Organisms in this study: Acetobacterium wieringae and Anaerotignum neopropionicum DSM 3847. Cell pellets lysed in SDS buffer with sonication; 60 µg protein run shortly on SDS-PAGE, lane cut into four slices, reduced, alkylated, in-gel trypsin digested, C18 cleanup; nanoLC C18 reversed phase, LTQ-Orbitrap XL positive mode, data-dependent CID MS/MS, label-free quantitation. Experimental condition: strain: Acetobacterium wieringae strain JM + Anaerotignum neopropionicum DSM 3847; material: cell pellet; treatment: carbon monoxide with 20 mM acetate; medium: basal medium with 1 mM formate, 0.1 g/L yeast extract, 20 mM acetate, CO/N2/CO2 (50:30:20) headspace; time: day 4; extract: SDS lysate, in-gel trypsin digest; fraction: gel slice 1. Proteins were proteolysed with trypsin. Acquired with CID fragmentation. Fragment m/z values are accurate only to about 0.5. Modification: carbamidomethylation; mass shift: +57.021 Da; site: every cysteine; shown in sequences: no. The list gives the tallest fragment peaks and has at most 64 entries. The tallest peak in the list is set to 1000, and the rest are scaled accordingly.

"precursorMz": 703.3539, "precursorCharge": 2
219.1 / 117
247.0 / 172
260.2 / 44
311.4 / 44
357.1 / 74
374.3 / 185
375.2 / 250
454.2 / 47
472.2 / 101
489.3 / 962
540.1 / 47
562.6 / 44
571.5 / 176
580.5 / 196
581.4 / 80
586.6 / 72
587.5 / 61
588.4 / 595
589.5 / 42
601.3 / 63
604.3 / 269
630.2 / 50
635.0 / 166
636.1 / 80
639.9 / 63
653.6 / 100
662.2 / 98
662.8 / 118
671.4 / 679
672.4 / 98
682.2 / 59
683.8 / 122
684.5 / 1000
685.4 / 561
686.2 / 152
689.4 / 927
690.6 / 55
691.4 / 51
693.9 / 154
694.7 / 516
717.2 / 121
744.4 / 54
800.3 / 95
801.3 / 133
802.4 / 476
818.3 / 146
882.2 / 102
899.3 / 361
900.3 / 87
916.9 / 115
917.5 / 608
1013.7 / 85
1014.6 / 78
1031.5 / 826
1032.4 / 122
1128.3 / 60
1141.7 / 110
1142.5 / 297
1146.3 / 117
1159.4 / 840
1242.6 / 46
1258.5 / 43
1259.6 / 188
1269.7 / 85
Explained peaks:
219.1 → a2
260.2 → y2
357.1 → b3-H2O
374.3 → y3
375.2 → b3
472.2 → b4-NH3
489.3 → y4
580.5 → y10²⁺
588.4 → y5
589.5 → y5 iso1
604.3 → b5
689.4 → y6
694.7 → precursor-H2O²⁺
717.2 → b6
800.3 → b7-H2O
801.3 → b7-NH3
802.4 → y7
818.3 → b7
899.3 → b8-H2O
900.3 → b8-H2O iso1
917.5 → y8
1031.5 → y9
1159.4 → y10
1242.6 → b11-NH3
1259.6 → b11
Top candidate: M[Oxidation]VQNDLTVDNIK
How sure: very strong
Could also be: none close
Mods: oxidation on M1
Elemental formula: C58H100N16O22S
Theoretical neutral mass: 1404.6919 Da
Precursor mass error: +1.0 ppm
Share of listed intensity explained: 59%
Backbone bonds with an ion: 10 of 11
Order not shown by the fragments: M1-V2